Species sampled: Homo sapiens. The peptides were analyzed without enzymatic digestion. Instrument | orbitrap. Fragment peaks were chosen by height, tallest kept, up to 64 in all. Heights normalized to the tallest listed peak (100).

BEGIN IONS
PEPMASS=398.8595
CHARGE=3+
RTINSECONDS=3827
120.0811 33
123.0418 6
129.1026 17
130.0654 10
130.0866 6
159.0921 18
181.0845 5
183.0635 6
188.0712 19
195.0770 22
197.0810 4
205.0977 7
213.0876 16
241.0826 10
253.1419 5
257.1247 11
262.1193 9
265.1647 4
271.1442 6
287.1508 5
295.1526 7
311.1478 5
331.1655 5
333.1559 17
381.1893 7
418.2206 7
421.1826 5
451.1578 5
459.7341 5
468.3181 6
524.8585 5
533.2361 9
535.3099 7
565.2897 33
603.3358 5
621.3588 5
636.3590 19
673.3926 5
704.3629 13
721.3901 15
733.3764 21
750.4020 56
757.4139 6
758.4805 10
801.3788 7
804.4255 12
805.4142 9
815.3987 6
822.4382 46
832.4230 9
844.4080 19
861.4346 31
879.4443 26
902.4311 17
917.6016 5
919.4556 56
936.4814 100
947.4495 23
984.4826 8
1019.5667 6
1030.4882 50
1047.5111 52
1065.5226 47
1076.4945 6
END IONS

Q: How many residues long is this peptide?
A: The peptide is 9 residues long.

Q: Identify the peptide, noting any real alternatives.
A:
#1 EENTRFRGW | 0.99

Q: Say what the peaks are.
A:
- 120.0811: F immonium
- 159.0921: W immonium
- 205.0977: y1
- 241.0826: b2-H2O
- 262.1193: y2
- 418.2206: y3
- 459.7341: y7-H2O++
- 565.2897: y4
- 704.3629: y5-NH3
- 721.3901: y5
- 804.4255: y6-H2O
- 805.4142: y6-NH3
- 822.4382: y6
- 919.4556: y7-NH3
- 936.4814: y7
- 1047.5111: y8-H2O
- 1065.5226: y8

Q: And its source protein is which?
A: Glycerol-3-phosphate acyltransferase 2, mitochondrial (GPAT2, Q6NUI2), residues 80 to 88.

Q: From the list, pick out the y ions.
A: y1, y2, y3, y4, y5, y6, y7 and y8.

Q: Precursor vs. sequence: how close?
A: Expected m/z 398.8599; deviation -0.9 ppm.

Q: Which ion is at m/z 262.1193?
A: m/z: 262.1193 | Ion: y2 | Description: the last 2 residues (GW), charge 1+